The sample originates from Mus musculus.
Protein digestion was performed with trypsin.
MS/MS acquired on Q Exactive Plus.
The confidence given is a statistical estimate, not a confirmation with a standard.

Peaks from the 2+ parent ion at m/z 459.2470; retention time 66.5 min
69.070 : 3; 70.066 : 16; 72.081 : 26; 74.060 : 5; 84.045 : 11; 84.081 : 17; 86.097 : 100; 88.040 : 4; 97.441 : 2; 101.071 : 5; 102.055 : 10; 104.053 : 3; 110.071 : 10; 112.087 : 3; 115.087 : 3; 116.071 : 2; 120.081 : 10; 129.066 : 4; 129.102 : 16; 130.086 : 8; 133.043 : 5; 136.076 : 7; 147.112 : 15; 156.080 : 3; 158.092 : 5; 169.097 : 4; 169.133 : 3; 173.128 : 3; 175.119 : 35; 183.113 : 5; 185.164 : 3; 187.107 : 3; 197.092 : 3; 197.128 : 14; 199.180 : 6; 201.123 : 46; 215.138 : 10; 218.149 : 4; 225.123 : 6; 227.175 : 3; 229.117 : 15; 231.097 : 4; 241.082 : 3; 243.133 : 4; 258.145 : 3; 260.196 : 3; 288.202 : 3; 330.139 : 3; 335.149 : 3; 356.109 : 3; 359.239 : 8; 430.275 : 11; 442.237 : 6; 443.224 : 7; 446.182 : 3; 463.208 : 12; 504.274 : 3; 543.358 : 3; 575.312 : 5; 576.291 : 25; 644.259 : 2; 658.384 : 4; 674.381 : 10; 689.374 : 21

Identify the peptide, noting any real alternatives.
DIILQC[Carbamidomethyl]R
Conf.: probable
Alternative assignments: DLILQC[Carbamidomethyl]R - outside chance; DLLIQC[Carbamidomethyl]R - outside chance
I/L variants: identical fragment masses.

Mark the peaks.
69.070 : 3 ?; 70.066 : 16 ?; 72.081 : 26 ?; 74.060 : 5 ?; 84.045 : 11 imm(Q-NH3); 84.081 : 17 ?; 86.097 : 100 imm(L/I); 88.040 : 4 a1; 97.441 : 2 ?; 101.071 : 5 imm(Q); 102.055 : 10 ?; 104.053 : 3 ?; 110.071 : 10 ?; 112.087 : 3 imm(R-NH3); 115.087 : 3 ?; 116.071 : 2 ?; 120.081 : 10 ?; 129.066 : 4 ?; 129.102 : 16 ?; 130.086 : 8 ?; 133.043 : 5 imm(C(cam)); 136.076 : 7 ?; 147.112 : 15 ?; 156.080 : 3 ?; 158.092 : 5 y1-NH3; 169.097 : 4 ?; 169.133 : 3 ?; 173.128 : 3 ?; 175.119 : 35 y1; 183.113 : 5 ?; 185.164 : 3 ?; 187.107 : 3 ?; 197.092 : 3 ?; 197.128 : 14 ?; 199.180 : 6 internal-II-CO; 201.123 : 46 a2; 215.138 : 10 ?; 218.149 : 4 ?; 225.123 : 6 ?; 227.175 : 3 internal-II; 229.117 : 15 b2; 231.097 : 4 ?; 241.082 : 3 ?; 243.133 : 4 ?; 258.145 : 3 ?; 260.196 : 3 ?; 288.202 : 3 ?; 330.139 : 3 ?; 335.149 : 3 y2; 356.109 : 3 ?; 359.239 : 8 ?; 430.275 : 11 ?; 442.237 : 6 ?; 443.224 : 7 ?; 446.182 : 3 y3-NH3; 463.208 : 12 y3; 504.274 : 3 ?; 543.358 : 3 ?; 575.312 : 5 ?; 576.291 : 25 y4; 644.259 : 2 ?; 658.384 : 4 ?; 674.381 : 10 ?; 689.374 : 21 y5

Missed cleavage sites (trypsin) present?
There are none.

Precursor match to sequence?
The calculated m/z comes out at 459.2473, for an error of -0.6 ppm.

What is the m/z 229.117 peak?
You are looking at b2 at m/z 229.117, which corresponds to the first 2 residues (DI), charge 1+.